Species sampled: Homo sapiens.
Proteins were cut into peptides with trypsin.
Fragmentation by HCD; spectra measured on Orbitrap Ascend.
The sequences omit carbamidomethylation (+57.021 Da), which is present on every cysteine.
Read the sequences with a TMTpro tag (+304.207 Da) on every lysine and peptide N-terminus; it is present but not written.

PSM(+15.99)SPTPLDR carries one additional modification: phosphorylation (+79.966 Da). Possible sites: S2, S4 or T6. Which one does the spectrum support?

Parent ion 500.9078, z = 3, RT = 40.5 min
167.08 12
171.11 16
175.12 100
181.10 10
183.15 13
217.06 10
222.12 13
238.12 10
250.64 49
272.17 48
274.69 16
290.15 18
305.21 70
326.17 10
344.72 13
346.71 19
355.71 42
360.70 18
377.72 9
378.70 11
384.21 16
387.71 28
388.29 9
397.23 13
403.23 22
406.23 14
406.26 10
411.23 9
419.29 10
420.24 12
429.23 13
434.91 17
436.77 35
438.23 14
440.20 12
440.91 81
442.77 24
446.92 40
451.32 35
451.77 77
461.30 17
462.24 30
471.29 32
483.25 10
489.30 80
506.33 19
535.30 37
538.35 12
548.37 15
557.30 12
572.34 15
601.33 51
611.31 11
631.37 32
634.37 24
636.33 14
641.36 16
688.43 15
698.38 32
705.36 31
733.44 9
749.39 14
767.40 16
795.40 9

b(2) at 489.30 and b(3) at 636.33: consistent with S4, not with S2. y(5) at 601.33 and y(6) at 698.38 will fit S4 but will not fit T6. S4 bears the modification, and the peptide is PSM(+15.99)S(+79.97)PTPLDR.

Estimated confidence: 99%
Marked peaks: 175.12 -> y(1), 250.64 -> y(4)++, 290.15 -> y(2), 305.21 -> tag ion, 326.17 -> internal-PLD, 384.21 -> y(7)-H3PO4++, 403.23 -> y(3), 461.30 -> a(2), 471.29 -> b(2)-H2O, 483.25 -> y(4)-NH3, 489.30 -> b(2), 572.34 -> b(3)-CH4SO, 601.33 -> y(5), 636.33 -> b(3), 698.38 -> y(6), 705.36 -> b(4)-H3PO4, 767.40 -> y(7)-H3PO4